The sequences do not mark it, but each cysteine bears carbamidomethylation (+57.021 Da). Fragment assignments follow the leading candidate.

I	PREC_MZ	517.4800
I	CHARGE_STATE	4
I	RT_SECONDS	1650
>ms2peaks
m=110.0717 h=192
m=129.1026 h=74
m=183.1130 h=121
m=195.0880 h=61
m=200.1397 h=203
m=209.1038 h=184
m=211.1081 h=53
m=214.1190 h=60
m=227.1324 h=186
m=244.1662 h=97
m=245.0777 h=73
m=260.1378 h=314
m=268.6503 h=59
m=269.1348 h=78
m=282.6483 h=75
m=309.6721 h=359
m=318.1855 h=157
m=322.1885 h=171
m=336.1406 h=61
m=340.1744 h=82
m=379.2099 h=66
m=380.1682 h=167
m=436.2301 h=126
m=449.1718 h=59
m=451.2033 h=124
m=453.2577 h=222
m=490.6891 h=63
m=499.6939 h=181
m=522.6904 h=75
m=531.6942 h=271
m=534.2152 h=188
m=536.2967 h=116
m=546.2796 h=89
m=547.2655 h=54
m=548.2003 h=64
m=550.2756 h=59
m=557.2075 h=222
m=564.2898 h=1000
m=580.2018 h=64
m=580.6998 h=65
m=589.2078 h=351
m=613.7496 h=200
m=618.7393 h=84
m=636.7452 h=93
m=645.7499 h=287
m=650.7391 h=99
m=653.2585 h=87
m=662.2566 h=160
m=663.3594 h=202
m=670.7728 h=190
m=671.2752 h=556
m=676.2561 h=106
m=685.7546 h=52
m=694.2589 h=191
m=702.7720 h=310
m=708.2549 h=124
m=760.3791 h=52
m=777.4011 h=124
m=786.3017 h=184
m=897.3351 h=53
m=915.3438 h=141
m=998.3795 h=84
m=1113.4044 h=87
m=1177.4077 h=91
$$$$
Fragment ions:
y4+	534.2152
y5+ +H	671.2752
y5++	336.1406
y6+ +D	786.3017
y7+ +E	915.3438
y8++ +M[Oxidation]	531.6942
y9+ +D	1177.4077
y9++	589.2078
y10++ +L	645.7499
y11++ +N	702.7720
b3+ +LAH	322.1885
b4+ +G	379.2099
b5+ +G	436.2301
b6+ +Q	564.2898
b6++	282.6483
b7+ +V	663.3594
b8+ +N	777.4011
y2-H2O+	245.0777
y5-H2O+	653.2585
y7-H2O+	897.3351
y7-H2O++	449.1718
y8-CH4SO+	998.3795
y8-CH4SO++	499.6939
y8-H2O++	522.6904
y9-CH4SO+	1113.4044
y9-CH4SO++	557.2075
y9-H2O++	580.2018
y9-NH3++	580.6998
y10-CH4SO++	613.7496
y10-H2O++	636.7452
y11-CH4SO++	670.7728
y11-NH3++	694.2589
b6-H2O+	546.2796
b6-NH3+	547.2655
b8-NH3+	760.3791
a6+	536.2967
internal HG	195.0880
internal AH	209.1038
internal VN	214.1190
internal HGGQ	380.1682
immonium H	110.0717
ID: LAHGGQVNLDM[Oxidation]EDHRDED (99%)
Calculated mass: 2065.8759 Da
Error: +7.2 ppm
Explained intensity: 70%
Bonds covered: 12 of 17
From protein: NSFL1 cofactor p47 (NSFL1C, Q9UNZ2)
Residues: 225-242
Measured neutral mass: 2065.891 Da

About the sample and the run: The analysed material came from Homo sapiens. Frag. method: HCD.